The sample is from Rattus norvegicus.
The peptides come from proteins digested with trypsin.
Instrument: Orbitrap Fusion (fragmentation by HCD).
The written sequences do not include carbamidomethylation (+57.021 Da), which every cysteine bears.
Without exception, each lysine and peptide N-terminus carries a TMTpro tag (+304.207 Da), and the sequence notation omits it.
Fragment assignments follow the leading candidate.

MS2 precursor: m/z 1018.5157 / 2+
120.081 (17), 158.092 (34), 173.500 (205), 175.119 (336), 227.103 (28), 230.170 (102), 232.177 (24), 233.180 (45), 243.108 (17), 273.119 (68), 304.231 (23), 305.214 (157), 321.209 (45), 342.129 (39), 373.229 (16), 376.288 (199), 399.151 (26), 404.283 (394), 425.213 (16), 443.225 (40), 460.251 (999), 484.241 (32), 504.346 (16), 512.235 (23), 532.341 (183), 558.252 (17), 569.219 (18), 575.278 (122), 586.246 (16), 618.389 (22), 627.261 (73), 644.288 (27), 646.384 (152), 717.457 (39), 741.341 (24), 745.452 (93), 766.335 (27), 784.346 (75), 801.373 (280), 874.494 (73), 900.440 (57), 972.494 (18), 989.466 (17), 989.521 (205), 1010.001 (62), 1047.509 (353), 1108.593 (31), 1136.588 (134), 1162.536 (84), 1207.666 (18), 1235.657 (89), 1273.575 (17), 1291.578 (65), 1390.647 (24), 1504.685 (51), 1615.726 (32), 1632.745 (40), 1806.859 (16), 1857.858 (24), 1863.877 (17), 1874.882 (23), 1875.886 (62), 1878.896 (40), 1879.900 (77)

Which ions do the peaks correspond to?
175.119: y_1 +R | 460.251: y_4 +GLD | 575.278: y_5 +D | 801.373: y_7 +PE | 900.440: y_8 +V | 1047.509: y_9 +F | 1162.536: y_10 +D | 1291.578: y_11 +E | 1390.647: y_12 +V | 1504.685: y_13 +N | 1632.745: y_14 +Q | 404.283: b_1 +V | 532.341: b_2 +Q | 646.384: b_3 +N | 745.452: b_4 +V | 874.494: b_5 +E | 989.521: b_6 +D | 1136.588: b_7 +F | 1235.657: b_8 +V | 158.092: y_1-17 | 273.119: y_2-17 | 443.225: y_4-17 | 558.252: y_5-17 | 784.346: y_7-17 | 1273.575: y_11-18 | 1615.726: y_14-17 | 972.494: b_6-17 | 376.288: a_1 | 504.346: a_2 | 618.389: a_3 | 717.457: a_4 | 1108.593: a_7 | 1207.666: a_8 | 1010.001: precursor-17^2 | 227.103: internal PE | 243.108: internal QN | 342.129: internal PED | 399.151: internal PEDG | 512.235: internal PEDGL | 627.261: internal PEDGLD | 120.081: imm F | 305.214: cleaved tag

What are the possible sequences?
1. VQNVEDFVPEDGLDR (confident)

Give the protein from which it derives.
Rab-like protein 6 (Rabl6, A6JT87), residues 391 to 405.